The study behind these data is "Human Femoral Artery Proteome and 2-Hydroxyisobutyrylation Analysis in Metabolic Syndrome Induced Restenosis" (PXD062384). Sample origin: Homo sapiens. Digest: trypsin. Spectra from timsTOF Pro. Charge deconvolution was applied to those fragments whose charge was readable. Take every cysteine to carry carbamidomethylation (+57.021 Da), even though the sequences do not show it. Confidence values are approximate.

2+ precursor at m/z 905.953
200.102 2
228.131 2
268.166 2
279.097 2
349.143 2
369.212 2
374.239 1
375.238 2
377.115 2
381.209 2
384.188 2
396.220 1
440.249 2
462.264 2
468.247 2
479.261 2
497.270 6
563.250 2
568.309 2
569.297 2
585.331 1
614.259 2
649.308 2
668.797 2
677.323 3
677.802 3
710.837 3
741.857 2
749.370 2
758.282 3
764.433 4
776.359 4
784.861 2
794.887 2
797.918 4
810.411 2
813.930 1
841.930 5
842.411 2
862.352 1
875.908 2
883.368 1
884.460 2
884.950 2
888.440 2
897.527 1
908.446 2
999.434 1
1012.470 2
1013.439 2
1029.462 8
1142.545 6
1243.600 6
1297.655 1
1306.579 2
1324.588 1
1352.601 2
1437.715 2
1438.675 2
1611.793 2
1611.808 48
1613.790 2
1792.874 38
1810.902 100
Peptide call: QAPSIATIGSTCDLNLK with a sodium ion in place of a proton (+21.982 Da); the site is not settled
Reliability: strong
Organism: Homo sapiens
Fragment ions: 200.102 is b2; 369.212 is int(APSI); 374.239 is y3; 384.188 is b4; 479.261 is b5-H2O; 497.270 is b5; 568.309 is b6; 649.308 is y12-NH3++; 749.370 is y14-NH3++; 764.433 is b8-H2O; 841.930 is y16++; 1029.462 is y9; 1142.545 is y10; 1243.600 is y11; 1306.579 is b13-H2O; 1324.588 is b13; 1611.808 is y15; 1810.902 is precursor